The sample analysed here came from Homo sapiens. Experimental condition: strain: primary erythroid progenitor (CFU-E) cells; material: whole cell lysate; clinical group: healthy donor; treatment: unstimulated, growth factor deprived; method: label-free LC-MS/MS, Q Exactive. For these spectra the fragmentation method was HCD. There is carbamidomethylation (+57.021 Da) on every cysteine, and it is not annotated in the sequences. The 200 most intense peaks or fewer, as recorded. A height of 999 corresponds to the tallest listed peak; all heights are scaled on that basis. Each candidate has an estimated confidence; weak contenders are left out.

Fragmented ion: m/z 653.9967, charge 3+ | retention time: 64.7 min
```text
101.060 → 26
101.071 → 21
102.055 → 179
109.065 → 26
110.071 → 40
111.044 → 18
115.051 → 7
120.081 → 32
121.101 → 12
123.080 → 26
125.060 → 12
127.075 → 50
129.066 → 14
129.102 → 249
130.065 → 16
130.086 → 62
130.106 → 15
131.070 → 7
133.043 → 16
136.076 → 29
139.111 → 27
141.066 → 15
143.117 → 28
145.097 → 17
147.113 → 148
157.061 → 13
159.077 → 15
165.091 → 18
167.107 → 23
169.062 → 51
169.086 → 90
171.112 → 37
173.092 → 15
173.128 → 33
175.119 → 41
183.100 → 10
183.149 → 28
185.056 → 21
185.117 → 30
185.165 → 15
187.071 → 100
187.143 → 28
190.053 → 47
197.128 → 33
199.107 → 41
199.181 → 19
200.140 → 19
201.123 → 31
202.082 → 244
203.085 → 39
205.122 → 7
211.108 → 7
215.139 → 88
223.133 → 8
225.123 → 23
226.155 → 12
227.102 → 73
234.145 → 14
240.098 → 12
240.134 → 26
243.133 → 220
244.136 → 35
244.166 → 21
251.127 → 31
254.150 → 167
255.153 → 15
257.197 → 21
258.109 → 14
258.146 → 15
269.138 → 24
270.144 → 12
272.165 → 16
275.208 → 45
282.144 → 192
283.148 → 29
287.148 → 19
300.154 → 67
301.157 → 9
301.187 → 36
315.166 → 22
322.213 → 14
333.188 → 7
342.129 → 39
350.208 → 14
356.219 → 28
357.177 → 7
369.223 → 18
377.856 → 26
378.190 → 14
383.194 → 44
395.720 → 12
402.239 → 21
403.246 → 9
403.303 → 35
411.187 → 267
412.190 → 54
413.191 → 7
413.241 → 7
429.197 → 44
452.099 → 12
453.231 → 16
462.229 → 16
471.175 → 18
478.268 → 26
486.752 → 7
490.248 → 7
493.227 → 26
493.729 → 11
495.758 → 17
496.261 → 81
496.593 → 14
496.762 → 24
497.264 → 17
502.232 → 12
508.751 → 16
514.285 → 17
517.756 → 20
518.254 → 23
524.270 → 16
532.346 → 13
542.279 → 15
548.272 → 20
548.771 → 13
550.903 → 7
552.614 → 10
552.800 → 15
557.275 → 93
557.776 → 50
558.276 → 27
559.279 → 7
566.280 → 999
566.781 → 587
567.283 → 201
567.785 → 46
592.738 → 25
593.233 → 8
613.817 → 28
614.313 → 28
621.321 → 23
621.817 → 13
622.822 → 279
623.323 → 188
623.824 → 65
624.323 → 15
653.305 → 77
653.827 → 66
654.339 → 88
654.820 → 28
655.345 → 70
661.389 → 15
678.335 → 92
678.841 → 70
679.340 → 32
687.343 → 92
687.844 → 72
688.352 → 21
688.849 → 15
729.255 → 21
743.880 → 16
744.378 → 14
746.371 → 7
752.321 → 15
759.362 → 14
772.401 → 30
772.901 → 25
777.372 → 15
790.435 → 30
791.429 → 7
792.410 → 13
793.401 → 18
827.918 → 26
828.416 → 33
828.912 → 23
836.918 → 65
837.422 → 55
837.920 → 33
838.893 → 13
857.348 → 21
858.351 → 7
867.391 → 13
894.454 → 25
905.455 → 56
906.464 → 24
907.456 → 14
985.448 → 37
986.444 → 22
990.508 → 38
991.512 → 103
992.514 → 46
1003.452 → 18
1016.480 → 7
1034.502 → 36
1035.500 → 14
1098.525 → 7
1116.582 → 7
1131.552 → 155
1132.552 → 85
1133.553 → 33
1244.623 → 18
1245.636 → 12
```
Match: TKEDLELPEDEEEKKK (99%)
Theoretical neutral mass: 1958.9684 Da
Precursor mass error: -0.1 ppm
Share of listed intensity explained: 48%
Bonds covered: 12 of 15
From protein: Putative heat shock protein HSP 90-alpha A4 (HSP90AA4P, Q58FG1)
Neutral mass: 1958.968 Da
Order not shown by the fragments: T1-D4
Fragment assignments: 147.113 y1; 275.208 y2; 403.303 y3; 532.346 y4; 661.389 y5; 790.435 y6; 395.720 y6 2+; 905.455 y7; 453.231 y7 2+; 1034.502 y8; 517.756 y8 2+; 1131.552 y9; 566.280 y9 2+; 622.822 y10 2+; 687.343 y11 2+; 743.880 y12 2+; 129.102 y1-H2O; 130.086 y1-NH3; 257.197 y2-H2O; 1016.480 y8-H2O; 508.751 y8-H2O 2+; 557.275 y9-H2O 2+; 613.817 y10-H2O 2+; 614.313 y10-NH3 2+; 678.335 y11-H2O 2+; 342.129 internal-PED; 356.219 internal-LEL; 471.175 internal-PEDE; 729.255 internal-PEDEEE; 102.055 Imm-E; 130.106 y1-H2O iso1; 518.254 y8 2+ iso1; 557.776 y9-H2O 2+ iso1; 558.276 y9-H2O 2+ iso2; 566.781 y9 2+ iso1; 567.283 y9 2+ iso2; 567.785 y9 2+ iso3; 623.323 y10 2+ iso1; 623.824 y10 2+ iso2; 624.323 y10 2+ iso3; 678.841 y11-H2O 2+ iso1; 679.340 y11-H2O 2+ iso2; 687.844 y11 2+ iso1; 688.352 y11 2+ iso2; 688.849 y11 2+ iso3; 744.378 y12 2+ iso1; 906.464 y7 iso1; 1035.500 y8 iso1; 1132.552 y9 iso1; 1133.553 y9 iso2